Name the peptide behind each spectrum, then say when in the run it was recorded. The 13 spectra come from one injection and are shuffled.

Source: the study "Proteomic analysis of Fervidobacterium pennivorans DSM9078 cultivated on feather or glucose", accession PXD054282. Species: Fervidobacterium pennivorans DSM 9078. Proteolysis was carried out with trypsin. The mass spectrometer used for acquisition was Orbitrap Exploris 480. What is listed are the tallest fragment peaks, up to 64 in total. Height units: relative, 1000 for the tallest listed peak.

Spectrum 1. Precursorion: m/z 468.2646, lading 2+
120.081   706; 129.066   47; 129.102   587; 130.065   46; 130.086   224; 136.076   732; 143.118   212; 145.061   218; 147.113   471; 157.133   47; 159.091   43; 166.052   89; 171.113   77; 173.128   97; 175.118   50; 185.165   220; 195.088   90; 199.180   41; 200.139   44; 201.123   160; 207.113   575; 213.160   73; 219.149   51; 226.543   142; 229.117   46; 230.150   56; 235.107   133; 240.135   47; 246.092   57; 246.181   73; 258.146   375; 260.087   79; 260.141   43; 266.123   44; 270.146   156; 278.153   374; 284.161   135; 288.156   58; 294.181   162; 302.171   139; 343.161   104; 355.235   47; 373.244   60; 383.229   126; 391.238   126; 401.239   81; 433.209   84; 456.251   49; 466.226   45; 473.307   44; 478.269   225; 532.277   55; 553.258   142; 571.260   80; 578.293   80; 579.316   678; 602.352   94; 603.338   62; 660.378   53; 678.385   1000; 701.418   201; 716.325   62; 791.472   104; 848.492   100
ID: SGIVTSLMK
Assignment confidence: confident, 99%
Marked peaks:
ion	m/z
y1-H2O+	129.102
y1-NH3+	130.086
b2+	145.061
y1+	147.113
a3+	230.150
b3-H2O+	240.135
b3+	258.146
y2-H2O+	260.141
int. VTS-H2O	270.146
y2+	278.153
int. TSL-H2O	284.161
int. VTS	288.156
int. TSL	302.171
y3+	391.238
int. IVTS	401.239
int. TSLM	433.209
y4+	478.269
y5+	579.316
y6-H2O+	660.378
y6+	678.385
y7+	791.472
y8+	848.492
Retention time: 52.8 min

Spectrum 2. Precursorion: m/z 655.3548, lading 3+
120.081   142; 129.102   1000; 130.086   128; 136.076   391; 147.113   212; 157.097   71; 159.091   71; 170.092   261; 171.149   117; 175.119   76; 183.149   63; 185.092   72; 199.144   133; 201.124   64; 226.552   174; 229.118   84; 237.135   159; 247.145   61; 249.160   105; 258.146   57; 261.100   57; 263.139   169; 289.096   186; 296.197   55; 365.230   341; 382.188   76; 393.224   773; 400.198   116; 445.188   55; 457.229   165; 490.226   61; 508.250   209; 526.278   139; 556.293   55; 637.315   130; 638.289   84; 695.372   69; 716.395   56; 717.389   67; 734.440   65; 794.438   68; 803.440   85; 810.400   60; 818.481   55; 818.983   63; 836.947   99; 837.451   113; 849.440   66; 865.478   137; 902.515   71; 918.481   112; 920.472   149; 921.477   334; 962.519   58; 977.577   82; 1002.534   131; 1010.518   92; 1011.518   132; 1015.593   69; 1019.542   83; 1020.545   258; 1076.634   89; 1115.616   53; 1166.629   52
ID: KYSVEEIIHAVKEYQK
Assignment confidence: confident, 99%
Marked peaks:
ion	m/z
y1-H2O+	129.102
y1-NH3+	130.086
imm. Y	136.076
y1+	147.113
y2-NH3+	258.146
y5+	695.372
y6+	794.438
y14++	836.947
y14++ 13C	837.451
b7+	849.440
y7+	865.478
y15++	918.481
b8+	962.519
y8+	1002.534
y9+	1115.616
Retention time: 63.6 min

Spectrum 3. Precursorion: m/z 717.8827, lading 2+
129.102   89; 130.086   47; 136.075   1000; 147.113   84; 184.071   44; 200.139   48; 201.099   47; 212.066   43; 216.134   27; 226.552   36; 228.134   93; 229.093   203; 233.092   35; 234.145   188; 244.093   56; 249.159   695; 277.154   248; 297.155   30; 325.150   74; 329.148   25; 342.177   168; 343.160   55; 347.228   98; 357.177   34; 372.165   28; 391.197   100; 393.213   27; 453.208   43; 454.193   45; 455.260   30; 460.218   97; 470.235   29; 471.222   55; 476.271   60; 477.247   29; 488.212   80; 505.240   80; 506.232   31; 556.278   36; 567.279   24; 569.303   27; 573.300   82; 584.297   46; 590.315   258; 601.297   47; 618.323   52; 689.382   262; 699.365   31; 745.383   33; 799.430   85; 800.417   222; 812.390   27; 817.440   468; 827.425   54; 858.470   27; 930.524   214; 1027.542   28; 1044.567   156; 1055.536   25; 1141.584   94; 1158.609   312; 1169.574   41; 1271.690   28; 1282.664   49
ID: YLNNIQVNELSK
Assignment confidence: confident, 99%
Marked peaks:
ion	m/z
y1-H2O+	129.102
y1-NH3+	130.086
imm. Y	136.075
y1+	147.113
int. LN-CO	200.139
int. NN-CO	201.099
y2-H2O+	216.134
int. LN	228.134
int. NN	229.093
y2+	234.145
int. NE	244.093
a2+	249.159
b2+	277.154
int. VNE-H2O	325.150
int. LNN	342.177
int. VNE	343.160
y3+	347.228
int. NEL	357.177
b3+	391.197
int. LNNI	455.260
int. NNIQ	470.235
int. QVNE	471.222
y4+	476.271
a4+	477.247
b4-NH3+	488.212
b4+	505.240
y5+	590.315
b5-NH3+	601.297
b5+	618.323
y6+	689.382
y7-H2O+	799.430
y7-NH3+	800.417
y7+	817.440
y8+	930.524
y9-NH3+	1027.542
y9+	1044.567
y10-NH3+	1141.584
y10+	1158.609
y11+	1271.690
Retention time: 54.9 min

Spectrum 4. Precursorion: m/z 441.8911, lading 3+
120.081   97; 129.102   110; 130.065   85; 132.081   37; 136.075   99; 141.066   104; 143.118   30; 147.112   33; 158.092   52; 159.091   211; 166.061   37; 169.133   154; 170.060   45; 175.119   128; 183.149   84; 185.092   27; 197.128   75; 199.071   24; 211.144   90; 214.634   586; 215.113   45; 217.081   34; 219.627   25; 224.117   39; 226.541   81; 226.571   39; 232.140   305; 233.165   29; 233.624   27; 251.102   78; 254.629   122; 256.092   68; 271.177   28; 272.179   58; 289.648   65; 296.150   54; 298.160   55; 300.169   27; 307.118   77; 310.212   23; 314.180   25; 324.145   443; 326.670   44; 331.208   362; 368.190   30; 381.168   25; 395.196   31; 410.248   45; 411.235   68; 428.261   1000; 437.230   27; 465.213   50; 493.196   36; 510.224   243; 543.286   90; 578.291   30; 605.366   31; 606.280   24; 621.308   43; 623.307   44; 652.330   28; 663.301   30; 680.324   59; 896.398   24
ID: WHWLGTDPVGR
Assignment confidence: confident, 99%
Marked peaks:
ion	m/z
y1-NH3+	158.092
imm. W	159.091
int. PV-CO	169.133
y1+	175.119
int. PV	197.128
int. TD-H2O	199.071
y4++	214.634
y2-NH3+	215.113
int. TD	217.081
y2+	232.140
a2+	296.150
int. WL	300.169
y3-NH3+	314.180
b2+	324.145
y3+	331.208
y4-H2O+	410.248
y4-NH3+	411.235
y4+	428.261
int. HWL	437.230
b3+	510.224
y5+	543.286
b4+	623.307
a5+	652.330
b5+	680.324
b7+	896.398
Retention time: 61.4 min

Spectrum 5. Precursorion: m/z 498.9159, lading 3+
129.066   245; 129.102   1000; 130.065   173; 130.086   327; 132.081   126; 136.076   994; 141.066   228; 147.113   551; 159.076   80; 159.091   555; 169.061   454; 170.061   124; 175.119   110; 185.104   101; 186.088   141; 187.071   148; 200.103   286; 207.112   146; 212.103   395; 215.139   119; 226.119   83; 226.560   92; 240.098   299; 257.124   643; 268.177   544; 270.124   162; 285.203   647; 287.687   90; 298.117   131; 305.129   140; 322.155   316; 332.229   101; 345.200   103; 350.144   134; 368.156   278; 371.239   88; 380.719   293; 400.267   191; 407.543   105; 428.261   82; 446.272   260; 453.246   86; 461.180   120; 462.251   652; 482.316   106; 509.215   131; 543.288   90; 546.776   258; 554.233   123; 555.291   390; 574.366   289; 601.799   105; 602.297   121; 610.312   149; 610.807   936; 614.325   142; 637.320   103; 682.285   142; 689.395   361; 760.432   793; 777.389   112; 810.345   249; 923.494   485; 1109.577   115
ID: EGAQWYADKNGKK
Assignment confidence: confident, 99%
Marked peaks:
ion	m/z
int. GA	129.066
y1-H2O+	129.102
y1-NH3+	130.086
imm. Y	136.076
y1+	147.113
a2+	159.076
imm. W	159.091
b2-H2O+	169.061
b2+	187.071
int. AQ	200.103
b3-H2O+	240.098
int. GAQ	257.124
y5++	287.687
y3+	332.229
y6++	345.200
b4-H2O+	368.156
y7++	380.719
y4-H2O+	428.261
y4+	446.272
y8-H2O++	453.246
y8++	462.251
y9-NH3++	546.776
b5-H2O+	554.233
y9++	555.291
y5+	574.366
y10-H2O++	610.312
y10-NH3++	610.807
y6+	689.395
y7+	760.432
y8+	923.494
y9+	1109.577
Retention time: 17.4 min

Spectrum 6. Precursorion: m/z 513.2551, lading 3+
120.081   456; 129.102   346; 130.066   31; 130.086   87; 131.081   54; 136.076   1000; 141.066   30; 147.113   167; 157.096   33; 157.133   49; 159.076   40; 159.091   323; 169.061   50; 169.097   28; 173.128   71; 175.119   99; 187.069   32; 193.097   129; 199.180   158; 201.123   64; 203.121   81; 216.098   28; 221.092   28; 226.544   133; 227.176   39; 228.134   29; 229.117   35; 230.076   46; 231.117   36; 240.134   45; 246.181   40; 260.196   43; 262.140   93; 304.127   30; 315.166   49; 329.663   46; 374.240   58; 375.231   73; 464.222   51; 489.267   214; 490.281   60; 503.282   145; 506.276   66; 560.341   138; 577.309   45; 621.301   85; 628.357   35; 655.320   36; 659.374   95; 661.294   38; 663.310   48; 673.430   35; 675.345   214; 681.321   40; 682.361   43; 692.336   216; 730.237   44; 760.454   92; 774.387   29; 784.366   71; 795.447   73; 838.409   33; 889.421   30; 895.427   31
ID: M(+15.99)TVHGLVYDMTVR
Assignment confidence: confident, 98%
Marked peaks:
ion	m/z
imm. Y	136.076
y1+	175.119
a2+	221.092
y3+	375.231
y4+	506.276
y5+	621.301
b6+	655.320
y6+	784.366
Retention time: 54.0 min

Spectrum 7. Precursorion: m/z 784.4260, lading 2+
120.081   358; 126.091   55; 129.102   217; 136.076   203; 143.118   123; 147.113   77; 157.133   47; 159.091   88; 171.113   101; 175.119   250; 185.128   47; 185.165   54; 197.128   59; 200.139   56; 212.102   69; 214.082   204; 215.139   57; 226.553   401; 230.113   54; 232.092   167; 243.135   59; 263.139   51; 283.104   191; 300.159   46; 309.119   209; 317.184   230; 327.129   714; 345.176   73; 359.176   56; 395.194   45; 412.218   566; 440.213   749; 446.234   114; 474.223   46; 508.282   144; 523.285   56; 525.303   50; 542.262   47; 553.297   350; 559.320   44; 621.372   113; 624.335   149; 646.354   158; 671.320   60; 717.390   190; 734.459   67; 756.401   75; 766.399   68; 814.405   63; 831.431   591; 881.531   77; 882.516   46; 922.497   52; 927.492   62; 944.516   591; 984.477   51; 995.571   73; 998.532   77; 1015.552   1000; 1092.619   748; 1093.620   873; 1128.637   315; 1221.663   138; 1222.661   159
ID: (-17.03)-QTNLLALNASIEAAR
Assignment confidence: confident, 99%
Marked peaks:
ion	m/z
int. LA-CO	157.133
y1+	175.119
int. LA	185.128
int. IE-CO	215.139
int. IE	243.135
b3-H2O+	309.119
b3+	327.129
a4+	412.218
b4+	440.213
y4+	446.234
y10++	508.282
a5+	525.303
b5+	553.297
y5+	559.320
b6+	624.335
y6+	646.354
y7+	717.390
y8-NH3+	814.405
y8+	831.431
b9+	922.497
y9-NH3+	927.492
y9+	944.516
y10-NH3+	998.532
y10+	1015.552
y11+	1128.637
Retention time: 95.5 min

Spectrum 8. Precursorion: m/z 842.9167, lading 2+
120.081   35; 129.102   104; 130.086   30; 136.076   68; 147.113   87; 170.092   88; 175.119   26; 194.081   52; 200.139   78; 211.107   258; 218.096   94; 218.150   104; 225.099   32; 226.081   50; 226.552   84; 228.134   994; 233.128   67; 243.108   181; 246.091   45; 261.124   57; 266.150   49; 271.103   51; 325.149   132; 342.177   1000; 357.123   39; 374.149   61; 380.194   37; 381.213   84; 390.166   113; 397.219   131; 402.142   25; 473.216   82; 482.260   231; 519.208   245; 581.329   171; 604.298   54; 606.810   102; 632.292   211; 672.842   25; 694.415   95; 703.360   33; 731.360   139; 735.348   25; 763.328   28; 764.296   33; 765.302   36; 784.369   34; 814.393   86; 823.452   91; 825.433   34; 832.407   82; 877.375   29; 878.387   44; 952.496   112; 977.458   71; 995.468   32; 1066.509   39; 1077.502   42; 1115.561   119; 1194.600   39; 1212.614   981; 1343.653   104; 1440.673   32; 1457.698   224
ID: VQNMPYEEIVTYAK
Assignment confidence: confident, 99%
Marked peaks:
ion	m/z
y1-H2O+	129.102
y1-NH3+	130.086
imm. Y	136.076
y1+	147.113
a2+	200.139
b2-NH3+	211.107
int. NM-CO	218.096
y2+	218.150
b2+	228.134
int. PY-CO	233.128
int. QN	243.108
int. NM	246.091
int. PY	261.124
b3-NH3+	325.149
b3+	342.177
int. QNM	374.149
y3+	381.213
int. PYE	390.166
b4+	473.216
y4+	482.260
int. PYEE	519.208
y5+	581.329
y10++	606.810
int. PYEEI	632.292
y6+	694.415
int. PYEEIV	731.360
y13-H2O++	784.369
y7+	823.452
y8+	952.496
y9+	1115.561
y10-H2O+	1194.600
y10+	1212.614
y11+	1343.653
y12-NH3+	1440.673
y12+	1457.698
Retention time: 72.8 min

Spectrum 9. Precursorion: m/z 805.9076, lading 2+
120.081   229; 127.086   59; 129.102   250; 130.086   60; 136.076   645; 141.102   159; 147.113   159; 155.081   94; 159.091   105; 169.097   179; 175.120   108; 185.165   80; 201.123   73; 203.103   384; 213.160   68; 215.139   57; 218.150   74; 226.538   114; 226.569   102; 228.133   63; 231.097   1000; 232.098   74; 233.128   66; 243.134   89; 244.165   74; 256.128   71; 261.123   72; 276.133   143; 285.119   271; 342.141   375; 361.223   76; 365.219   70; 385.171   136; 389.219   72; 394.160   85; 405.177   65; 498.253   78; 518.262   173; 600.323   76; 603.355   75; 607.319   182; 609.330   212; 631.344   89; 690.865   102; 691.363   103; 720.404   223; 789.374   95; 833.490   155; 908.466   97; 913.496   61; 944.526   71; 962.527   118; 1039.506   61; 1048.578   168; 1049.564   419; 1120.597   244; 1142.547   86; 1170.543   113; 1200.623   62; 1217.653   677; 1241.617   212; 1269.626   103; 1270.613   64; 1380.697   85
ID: TEYPASEILNQFAK
Assignment confidence: confident, 99%
Marked peaks:
ion	m/z
imm. F	120.081
y1-H2O+	129.102
y1-NH3+	130.086
imm. Y	136.076
int. PA-CO	141.102
y1+	147.113
int. PA	169.097
y2-NH3+	201.123
a2+	203.103
int. EI-CO	215.139
y2+	218.150
int. LN	228.133
b2+	231.097
b2+ 13C	232.098
int. YP-CO	233.128
int. EI	243.134
int. PAS	256.128
int. YP	261.123
int. QF	276.133
y3+	365.219
int. PASE	385.171
b3+	394.160
int. PASEI	498.253
y11-H2O++	600.323
y5+	607.319
y11++	609.330
y12++	690.865
y12++ 13C	691.363
y6+	720.404
y7+	833.490
y8-H2O+	944.526
y8+	962.527
y9+	1049.564
y10+	1120.597
y11-NH3+	1200.623
y11+	1217.653
Retention time: 84.5 min

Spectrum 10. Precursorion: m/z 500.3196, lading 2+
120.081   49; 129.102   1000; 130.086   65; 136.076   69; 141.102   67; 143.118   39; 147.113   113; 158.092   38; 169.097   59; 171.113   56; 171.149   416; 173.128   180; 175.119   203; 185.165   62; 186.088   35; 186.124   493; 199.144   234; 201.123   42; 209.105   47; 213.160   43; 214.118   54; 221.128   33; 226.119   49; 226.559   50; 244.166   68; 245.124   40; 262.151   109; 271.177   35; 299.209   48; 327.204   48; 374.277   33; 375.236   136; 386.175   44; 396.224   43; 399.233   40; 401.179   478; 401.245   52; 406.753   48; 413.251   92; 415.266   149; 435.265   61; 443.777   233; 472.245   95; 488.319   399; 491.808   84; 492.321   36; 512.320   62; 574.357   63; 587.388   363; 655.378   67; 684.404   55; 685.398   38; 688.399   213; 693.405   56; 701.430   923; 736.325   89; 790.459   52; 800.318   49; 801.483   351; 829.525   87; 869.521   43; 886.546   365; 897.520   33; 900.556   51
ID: IGKNVLISR
Assignment confidence: confident, 99%
Marked peaks:
ion	m/z
a2+	143.118
y1-NH3+	158.092
b2+	171.113
int. IS-CO	173.128
y1+	175.119
int. VL-CO	185.165
int. GK	186.124
int. IS	201.123
int. VL	213.160
int. NV	214.118
y2-NH3+	245.124
y2+	262.151
b3+	299.209
int. NVL	327.204
y3+	375.236
b4-NH3+	396.224
int. GKNV	399.233
y7-NH3++	406.753
b4+	413.251
y7++	415.266
y8-NH3++	435.265
y8++	443.777
y4+	488.319
p-NH3++	491.808
b5+	512.320
y5+	587.388
y6-NH3+	684.404
y6+	701.430
y7+	829.525
y8-NH3+	869.521
y8+	886.546
Retention time: 25.8 min

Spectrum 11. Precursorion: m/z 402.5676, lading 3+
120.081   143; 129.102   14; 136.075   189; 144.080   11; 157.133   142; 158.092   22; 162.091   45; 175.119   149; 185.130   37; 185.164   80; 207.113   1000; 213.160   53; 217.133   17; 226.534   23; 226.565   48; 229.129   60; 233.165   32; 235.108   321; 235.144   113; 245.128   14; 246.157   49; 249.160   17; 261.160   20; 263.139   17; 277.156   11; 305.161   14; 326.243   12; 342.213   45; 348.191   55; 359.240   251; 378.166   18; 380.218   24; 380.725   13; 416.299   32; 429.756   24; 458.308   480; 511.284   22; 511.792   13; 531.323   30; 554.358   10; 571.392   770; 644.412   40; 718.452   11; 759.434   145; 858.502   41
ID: ALYVDLDKLR
Assignment confidence: confident, 99%
Marked peaks:
ion	m/z
imm. Y	136.075
a2+	157.133
y1-NH3+	158.092
y1+	175.119
b2+	185.130
b3+	348.191
int. YVD	378.166
y6++	380.218
y3+	416.299
y7++	429.756
y8++	511.284
y4+	531.323
y5+	644.412
y6+	759.434
y7+	858.502
Retention time: 61.7 min

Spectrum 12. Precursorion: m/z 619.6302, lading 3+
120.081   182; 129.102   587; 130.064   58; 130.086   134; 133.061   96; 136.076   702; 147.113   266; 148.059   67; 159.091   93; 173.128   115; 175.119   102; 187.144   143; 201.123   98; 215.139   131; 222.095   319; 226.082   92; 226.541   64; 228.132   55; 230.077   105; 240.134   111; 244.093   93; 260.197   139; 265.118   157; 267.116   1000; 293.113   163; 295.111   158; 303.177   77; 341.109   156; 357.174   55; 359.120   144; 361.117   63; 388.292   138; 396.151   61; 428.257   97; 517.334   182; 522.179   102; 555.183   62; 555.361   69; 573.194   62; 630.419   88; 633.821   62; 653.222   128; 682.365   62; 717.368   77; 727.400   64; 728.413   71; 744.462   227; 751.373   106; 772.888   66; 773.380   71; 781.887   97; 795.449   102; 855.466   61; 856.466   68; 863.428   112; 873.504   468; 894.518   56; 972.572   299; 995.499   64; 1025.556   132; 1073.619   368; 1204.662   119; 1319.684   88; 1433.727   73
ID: MYENDMTVENIEKLK
Assignment confidence: confident, 99%
Marked peaks:
ion	m/z
y1-H2O+	129.102
y1-NH3+	130.086
imm. Y	136.076
y1+	147.113
int. TV-CO	173.128
int. TV	201.123
int. EN-H2O	226.082
int. NI	228.132
int. ND	230.077
int. EN	244.093
y2+	260.197
int. YE-CO	265.118
a2+	267.116
int. YE	293.113
b2+	295.111
int. END-H2O	341.109
int. ENI	357.174
int. END	359.120
int. NDM	361.117
y3+	388.292
y4+	517.334
int. YEND	522.179
y5+	630.419
b5+	653.222
y12++	717.368
y6+	744.462
y13-H2O++	772.888
y13-NH3++	773.380
y13++	781.887
y14++	863.428
y7+	873.504
y8+	972.572
y9+	1073.619
y10+	1204.662
y11+	1319.684
y12+	1433.727
Retention time: 60.7 min

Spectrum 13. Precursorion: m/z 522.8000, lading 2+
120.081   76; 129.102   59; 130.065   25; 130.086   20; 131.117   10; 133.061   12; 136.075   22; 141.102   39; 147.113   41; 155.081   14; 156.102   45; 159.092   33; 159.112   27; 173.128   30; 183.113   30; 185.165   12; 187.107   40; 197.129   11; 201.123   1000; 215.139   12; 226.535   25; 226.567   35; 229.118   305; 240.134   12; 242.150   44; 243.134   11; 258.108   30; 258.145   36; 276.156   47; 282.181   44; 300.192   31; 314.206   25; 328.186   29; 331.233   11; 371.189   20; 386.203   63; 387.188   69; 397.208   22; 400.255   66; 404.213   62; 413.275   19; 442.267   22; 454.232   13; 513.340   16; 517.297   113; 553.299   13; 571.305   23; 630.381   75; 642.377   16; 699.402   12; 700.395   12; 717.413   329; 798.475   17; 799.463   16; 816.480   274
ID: DIVSLLQEK
Assignment confidence: confident, 99%
Marked peaks:
ion	m/z
y1-H2O+	129.102
y1-NH3+	130.086
y1+	147.113
int. VS-CO	159.112
int. VS	187.107
a2+	201.123
b2+	229.118
int. LQ	242.150
int. QE	258.108
y2-H2O+	258.145
y2+	276.156
a3+	300.192
int. SLL	314.206
b3+	328.186
int. LQE	371.189
y3-H2O+	386.203
y3-NH3+	387.188
b4-H2O+	397.208
y3+	404.213
int. IVSL	413.275
int. SLLQ	442.267
y4+	517.297
y5+	630.381
y6-H2O+	699.402
y6+	717.413
y7-H2O+	798.475
y7-NH3+	799.463
y7+	816.480
Retention time: 76.9 min